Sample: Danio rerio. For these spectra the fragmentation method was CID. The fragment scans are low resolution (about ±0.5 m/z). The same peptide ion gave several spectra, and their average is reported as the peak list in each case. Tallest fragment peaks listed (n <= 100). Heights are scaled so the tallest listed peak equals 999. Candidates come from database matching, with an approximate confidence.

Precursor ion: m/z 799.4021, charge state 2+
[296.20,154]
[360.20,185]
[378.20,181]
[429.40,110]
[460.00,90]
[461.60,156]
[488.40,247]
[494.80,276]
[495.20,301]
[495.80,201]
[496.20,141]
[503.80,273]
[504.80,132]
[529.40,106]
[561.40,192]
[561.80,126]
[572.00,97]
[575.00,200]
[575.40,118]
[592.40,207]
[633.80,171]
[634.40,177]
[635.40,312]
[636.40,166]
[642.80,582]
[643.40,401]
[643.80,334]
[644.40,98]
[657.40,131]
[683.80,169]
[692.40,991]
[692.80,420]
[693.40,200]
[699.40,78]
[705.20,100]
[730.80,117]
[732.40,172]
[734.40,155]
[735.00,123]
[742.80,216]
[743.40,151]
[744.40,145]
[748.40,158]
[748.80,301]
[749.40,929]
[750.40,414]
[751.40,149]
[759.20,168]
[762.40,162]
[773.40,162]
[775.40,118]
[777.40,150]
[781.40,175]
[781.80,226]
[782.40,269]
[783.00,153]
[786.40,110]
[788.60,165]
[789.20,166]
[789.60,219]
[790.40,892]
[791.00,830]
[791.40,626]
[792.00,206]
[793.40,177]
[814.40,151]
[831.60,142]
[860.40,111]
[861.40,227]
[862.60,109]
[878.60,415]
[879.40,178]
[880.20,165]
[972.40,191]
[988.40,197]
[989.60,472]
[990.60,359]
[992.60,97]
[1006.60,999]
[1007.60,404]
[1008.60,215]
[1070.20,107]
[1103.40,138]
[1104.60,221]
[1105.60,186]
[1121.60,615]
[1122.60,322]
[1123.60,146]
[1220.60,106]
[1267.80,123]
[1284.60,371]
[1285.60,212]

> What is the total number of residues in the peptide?
The peptide is 13 residues long.

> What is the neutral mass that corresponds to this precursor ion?
Mass (neutral) 1596.790 Da, computed as (m/z − 1.00728) × 2.

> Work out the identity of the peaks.
m/z 360.20: y3
m/z 488.40: y4
m/z 635.40: y5
m/z 749.40: y6
m/z 878.60: y7
m/z 1006.60: y8
m/z 503.80: y8²⁺
m/z 1121.60: y9
m/z 561.40: y9²⁺
m/z 1284.60: y10
m/z 642.80: y10²⁺
m/z 692.40: y11²⁺
m/z 592.40: b5
m/z 732.40: y6-NH3
m/z 1104.60: y9-NH3
m/z 296.20: b3-H2O
m/z 1220.60: b10-H2O
m/z 790.40: p-H2O²⁺
m/z 636.40: y5 iso1
m/z 750.40: y6 iso1
m/z 879.40: y7 iso1
m/z 1007.60: y8 iso1
m/z 1105.60: y9-NH3 iso1
m/z 1122.60: y9 iso1
m/z 1285.60: y10 iso1

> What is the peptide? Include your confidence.
LTVYDQENFQGKR
Confidence: very strong

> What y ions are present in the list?
y3, y4, y5, y6, y7, y8, y9, y10 and y11.

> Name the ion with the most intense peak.
What appears at m/z 1006.60 is y8, namely the last 8 residues (QENFQGKR), charge 1+.